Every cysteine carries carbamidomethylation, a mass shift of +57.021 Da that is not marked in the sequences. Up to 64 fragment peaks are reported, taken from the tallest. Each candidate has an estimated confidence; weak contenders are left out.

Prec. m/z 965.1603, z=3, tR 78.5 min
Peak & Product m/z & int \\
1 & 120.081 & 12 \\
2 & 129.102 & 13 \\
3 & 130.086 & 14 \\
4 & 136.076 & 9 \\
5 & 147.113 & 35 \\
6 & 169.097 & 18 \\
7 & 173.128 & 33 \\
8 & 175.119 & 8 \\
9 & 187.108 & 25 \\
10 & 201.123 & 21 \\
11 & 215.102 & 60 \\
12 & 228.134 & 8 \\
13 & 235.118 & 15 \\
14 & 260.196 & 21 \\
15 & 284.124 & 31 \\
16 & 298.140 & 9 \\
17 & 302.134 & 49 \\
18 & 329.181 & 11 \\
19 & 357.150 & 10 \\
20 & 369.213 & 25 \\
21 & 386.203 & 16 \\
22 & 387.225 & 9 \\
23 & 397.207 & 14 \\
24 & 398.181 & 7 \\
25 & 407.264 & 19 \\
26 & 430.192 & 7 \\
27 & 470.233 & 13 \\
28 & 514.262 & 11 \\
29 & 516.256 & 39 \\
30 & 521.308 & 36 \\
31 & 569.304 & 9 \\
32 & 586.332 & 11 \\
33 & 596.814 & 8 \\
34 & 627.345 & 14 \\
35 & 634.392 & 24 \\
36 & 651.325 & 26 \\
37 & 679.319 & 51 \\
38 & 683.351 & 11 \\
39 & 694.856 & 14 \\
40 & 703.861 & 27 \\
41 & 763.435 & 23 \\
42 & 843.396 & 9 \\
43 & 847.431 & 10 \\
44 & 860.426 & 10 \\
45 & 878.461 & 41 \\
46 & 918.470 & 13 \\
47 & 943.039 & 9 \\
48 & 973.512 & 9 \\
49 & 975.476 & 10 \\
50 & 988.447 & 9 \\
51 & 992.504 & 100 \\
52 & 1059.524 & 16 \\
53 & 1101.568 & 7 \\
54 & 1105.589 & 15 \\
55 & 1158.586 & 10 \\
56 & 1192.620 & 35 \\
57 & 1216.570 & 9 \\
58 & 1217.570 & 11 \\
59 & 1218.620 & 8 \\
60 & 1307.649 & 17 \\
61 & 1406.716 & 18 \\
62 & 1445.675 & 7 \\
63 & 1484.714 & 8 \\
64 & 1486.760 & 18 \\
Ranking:
1) (+42.01)-DAAYLNKVELEAKVDSLNDEINFLK 85%
2) DAAYLNK(+42.01)VELEAKVDSLNDEINFLK 15%
Localization is not certain.
Mods: acetylation on the N-terminus | Protein: Keratin, type II cytoskeletal 4 (KRT4, P19013) | Position in protein: 249-273 | Observed mass: 2892.459 Da | Residues the ladder does not order: D1-K13
Assignments (top candidate):
120.08: Imm-F
129.10: y_1-H2O
130.09: y_1-NH3
136.08: Imm-Y
147.11: y_1
260.20: y_2
284.12: int(VDS-H2O)
302.13: int(VDS)
329.18: int(EAK)
407.26: y_3
430.19: int(DSLN)
521.31: y_4
596.81: y_10^2
634.39: y_5
694.86: y_12-H2O^2
703.86: y_12^2
763.44: y_6
878.46: y_7
975.48: y_8-NH3
992.50: y_8
1105.59: y_9
1192.62: y_10
1307.65: y_11
1406.72: y_12

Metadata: Derived from Homo sapiens. Conditions of this sample: material: saliva; clinical group: healthy; fraction: 6. The fragments were produced by HCD.